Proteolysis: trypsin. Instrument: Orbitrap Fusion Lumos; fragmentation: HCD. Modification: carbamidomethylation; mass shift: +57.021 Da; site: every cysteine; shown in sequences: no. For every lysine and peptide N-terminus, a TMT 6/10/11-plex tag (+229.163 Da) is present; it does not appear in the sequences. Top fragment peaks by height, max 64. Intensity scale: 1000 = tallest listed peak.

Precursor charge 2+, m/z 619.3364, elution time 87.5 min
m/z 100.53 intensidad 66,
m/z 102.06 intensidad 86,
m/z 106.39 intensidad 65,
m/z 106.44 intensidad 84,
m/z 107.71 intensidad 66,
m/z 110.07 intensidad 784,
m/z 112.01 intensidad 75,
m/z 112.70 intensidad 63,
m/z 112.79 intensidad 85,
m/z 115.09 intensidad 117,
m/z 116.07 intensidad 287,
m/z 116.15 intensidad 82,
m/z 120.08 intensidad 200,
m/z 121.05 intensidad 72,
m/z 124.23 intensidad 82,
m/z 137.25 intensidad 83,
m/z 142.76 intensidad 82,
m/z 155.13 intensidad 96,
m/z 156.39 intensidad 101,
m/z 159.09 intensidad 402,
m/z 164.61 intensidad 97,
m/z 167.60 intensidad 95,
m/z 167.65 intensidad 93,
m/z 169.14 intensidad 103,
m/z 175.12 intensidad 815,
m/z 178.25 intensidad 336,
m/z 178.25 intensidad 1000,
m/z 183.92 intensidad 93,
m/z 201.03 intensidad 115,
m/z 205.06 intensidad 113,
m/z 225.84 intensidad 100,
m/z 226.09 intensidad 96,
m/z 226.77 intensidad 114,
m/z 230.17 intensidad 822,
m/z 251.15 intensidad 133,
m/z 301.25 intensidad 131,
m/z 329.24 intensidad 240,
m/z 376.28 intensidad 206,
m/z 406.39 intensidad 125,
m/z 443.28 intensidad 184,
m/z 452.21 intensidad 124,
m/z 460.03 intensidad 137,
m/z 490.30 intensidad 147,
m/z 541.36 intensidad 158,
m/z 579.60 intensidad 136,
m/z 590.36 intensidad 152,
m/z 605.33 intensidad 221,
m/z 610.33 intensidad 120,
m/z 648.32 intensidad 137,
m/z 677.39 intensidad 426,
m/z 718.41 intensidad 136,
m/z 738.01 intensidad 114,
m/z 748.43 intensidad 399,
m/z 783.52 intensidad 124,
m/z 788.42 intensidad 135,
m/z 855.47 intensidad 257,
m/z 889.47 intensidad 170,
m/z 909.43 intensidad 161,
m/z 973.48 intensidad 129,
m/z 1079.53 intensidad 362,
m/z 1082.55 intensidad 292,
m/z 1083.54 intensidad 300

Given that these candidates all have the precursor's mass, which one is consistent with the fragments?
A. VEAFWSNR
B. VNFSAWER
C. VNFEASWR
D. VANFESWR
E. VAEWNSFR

B; VNFSAWER.

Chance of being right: 98%
Fragment assignments: 102.06 imm(E) | 120.08 imm(F) | 159.09 imm(W) | 175.12 y1 | 230.17 intact tag | 301.25 a1 | 329.24 b1 | 443.28 b2 | 590.36 b3 | 610.33 prec-H2O 2+ | 648.32 y5 | 677.39 b4 | 748.43 b5 | 909.43 y7